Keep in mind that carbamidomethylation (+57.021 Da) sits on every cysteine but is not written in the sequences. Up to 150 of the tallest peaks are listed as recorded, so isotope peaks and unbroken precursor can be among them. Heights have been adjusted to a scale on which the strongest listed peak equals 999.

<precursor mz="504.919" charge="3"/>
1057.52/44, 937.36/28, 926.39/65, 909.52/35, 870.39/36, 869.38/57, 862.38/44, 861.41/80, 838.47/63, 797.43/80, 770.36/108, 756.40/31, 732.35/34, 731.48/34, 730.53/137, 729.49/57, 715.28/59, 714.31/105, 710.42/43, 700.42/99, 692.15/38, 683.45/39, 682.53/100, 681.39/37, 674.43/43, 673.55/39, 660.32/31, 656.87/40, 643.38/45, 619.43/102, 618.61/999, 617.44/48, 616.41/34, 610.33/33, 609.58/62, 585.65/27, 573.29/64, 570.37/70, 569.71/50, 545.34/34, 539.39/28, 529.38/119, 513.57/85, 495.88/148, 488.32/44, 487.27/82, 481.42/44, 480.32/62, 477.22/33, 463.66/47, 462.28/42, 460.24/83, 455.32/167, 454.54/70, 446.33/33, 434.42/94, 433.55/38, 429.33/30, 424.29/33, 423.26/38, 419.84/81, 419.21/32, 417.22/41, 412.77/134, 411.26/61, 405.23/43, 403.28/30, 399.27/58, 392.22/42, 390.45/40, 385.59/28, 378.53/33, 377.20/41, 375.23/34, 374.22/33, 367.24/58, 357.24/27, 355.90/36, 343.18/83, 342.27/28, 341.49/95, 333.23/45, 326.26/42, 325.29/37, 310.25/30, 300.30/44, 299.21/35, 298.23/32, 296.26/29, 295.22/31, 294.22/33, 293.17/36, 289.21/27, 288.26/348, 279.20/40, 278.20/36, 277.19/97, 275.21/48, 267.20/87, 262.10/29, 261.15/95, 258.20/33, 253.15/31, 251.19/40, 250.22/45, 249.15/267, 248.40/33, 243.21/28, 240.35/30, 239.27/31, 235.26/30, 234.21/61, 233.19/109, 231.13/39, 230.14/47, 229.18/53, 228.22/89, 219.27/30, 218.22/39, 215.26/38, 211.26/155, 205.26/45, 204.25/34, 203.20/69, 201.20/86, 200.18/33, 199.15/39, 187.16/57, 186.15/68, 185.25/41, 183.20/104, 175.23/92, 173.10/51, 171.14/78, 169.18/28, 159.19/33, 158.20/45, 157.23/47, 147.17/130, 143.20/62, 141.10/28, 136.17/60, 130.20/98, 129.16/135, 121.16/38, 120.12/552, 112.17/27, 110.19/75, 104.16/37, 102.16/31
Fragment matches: 175.23 (y1), 288.26 (y2), 403.28 (y3), 460.24 (y4), 573.29 (y5), 710.42 (y6), 797.43 (y7), 926.39 (y8), 1057.52 (y9), 529.38 (y9++), 700.42 (y12++), 228.22 (b2), 343.18 (b3)
Peptide: LNDLMESHIGDIR, confident, 99%
Elemental formula: C63H105N19O22S
Matched intensity: 12%
Bonds covered: 12 of 12
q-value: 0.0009
Observed mass: 1511.735 Da

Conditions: Source species: Salmonella phage SPN3US. Recorded for this sample: material: cells; medium: M9CA medium with glucose. Proteolytic enzyme: trypsin. These spectra were measured on Orbitrap Fusion Lumos. Fragment tolerance: 0.5 m/z.